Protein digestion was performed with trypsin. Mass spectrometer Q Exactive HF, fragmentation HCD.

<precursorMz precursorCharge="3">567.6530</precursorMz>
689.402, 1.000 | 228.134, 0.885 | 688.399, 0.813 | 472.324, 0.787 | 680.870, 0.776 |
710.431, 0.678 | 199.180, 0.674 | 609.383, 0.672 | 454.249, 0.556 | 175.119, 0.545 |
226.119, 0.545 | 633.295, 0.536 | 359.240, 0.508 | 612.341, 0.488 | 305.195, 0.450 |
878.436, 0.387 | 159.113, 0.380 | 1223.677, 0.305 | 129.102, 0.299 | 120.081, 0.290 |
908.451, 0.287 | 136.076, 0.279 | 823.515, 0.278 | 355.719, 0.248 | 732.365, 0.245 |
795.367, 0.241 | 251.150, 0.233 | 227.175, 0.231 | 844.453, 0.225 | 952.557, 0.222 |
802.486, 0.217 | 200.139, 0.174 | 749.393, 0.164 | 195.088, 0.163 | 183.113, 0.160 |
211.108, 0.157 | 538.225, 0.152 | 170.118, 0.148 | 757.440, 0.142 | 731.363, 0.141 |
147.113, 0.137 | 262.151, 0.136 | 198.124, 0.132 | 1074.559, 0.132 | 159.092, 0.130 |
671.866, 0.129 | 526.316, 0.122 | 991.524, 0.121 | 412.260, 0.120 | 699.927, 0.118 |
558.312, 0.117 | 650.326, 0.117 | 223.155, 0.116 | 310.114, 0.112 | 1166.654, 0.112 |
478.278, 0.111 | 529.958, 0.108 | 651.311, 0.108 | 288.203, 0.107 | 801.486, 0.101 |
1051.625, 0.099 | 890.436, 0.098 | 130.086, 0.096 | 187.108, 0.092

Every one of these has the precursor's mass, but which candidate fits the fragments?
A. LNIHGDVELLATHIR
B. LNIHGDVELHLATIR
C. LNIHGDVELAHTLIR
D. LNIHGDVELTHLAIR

D
b and y ions with a match: 19 for A, 19 for B, 19 for C and 24 for D.

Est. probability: 0.99
Fragment matches:
| m/z | ion |
|---|---|
| 175.119 | y1 |
| 195.088 | internal HG |
| 200.139 | a2 |
| 211.108 | b2-17 |
| 223.155 | internal IH-28 |
| 228.134 | b2 |
| 251.150 | internal IH |
| 288.203 | y2 |
| 305.195 | y5^2+ |
| 310.114 | internal HGD |
| 355.719 | y6^2+ |
| 359.240 | y3 |
| 412.260 | y7^2+ |
| 454.249 | y12^3+ |
| 472.324 | y4 |
| 478.278 | b4 |
| 526.316 | y9^2+ |
| 529.958 | y14^3+ |
| 609.383 | y5 |
| 612.341 | y11^2+ |
| 633.295 | b6-17 |
| 650.326 | b6 |
| 671.866 | b12^2+ |
| 680.870 | y12^2+ |
| 710.431 | y6 |
| 732.365 | b7-17 |
| 749.393 | b7 |
| 823.515 | y7 |
| 878.436 | b8 |
| 952.557 | y8 |
| 991.524 | b9 |
| 1051.625 | y9 |
| 1074.559 | b10-18 |
| 1166.654 | y10 |
| 1223.677 | y11 |